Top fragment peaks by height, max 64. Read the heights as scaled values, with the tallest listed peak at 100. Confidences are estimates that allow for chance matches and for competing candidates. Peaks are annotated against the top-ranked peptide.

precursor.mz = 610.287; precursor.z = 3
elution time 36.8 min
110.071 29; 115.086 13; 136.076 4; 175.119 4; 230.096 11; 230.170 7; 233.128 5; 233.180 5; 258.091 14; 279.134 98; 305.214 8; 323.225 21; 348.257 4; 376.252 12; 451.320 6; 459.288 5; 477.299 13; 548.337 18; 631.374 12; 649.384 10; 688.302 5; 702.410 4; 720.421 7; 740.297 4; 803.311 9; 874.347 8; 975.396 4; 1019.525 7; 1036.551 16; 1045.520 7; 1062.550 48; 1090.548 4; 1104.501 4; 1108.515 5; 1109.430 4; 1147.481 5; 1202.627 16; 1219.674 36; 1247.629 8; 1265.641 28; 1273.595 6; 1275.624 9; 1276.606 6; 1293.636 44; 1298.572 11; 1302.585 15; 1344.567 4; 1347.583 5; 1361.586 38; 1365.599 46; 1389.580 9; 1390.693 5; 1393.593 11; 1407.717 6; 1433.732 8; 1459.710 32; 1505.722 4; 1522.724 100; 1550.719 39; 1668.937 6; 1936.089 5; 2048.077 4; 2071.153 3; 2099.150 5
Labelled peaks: 279.134 = y(2), 1109.430 = y(8), 376.252 = b(1), 477.299 = b(2), 548.337 = b(3), 649.384 = b(4), 720.421 = b(5), 1036.551 = b(7), 1293.636 = b(9), 1390.693 = b(10), 1550.719 = b(11), 459.288 = b(2)-H2O, 631.374 = b(4)-H2O, 702.410 = b(5)-H2O, 1019.525 = b(7)-NH3, 1275.624 = b(9)-H2O, 1276.606 = b(9)-NH3, 348.257 = a(1), 1265.641 = a(9), 1522.724 = a(11), 136.076 = immonium Y, 305.214 = intact tag
Candidate: [+304.2071]-ATATAC[+57.0215]RPC[+57.0215]PC[+57.0215]PY (99%)
Mods: a TMTpro tag on the N-terminus, carbamidomethylation on C6, carbamidomethylation on C9 and carbamidomethylation on C11; Monoisotopic mass: 1827.8391 Da; Matched intensity: 48%; Cleavages seen: 9 of 12; Taxon: Rattus norvegicus; Observed mass: 1827.839 Da; Stretches of unproven order: C6-R7, P8-C9, P12-Y13

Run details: Organism: Rattus norvegicus. The proteins underwent trypsin digestion. What were the spectra measured on? Q Exactive HF.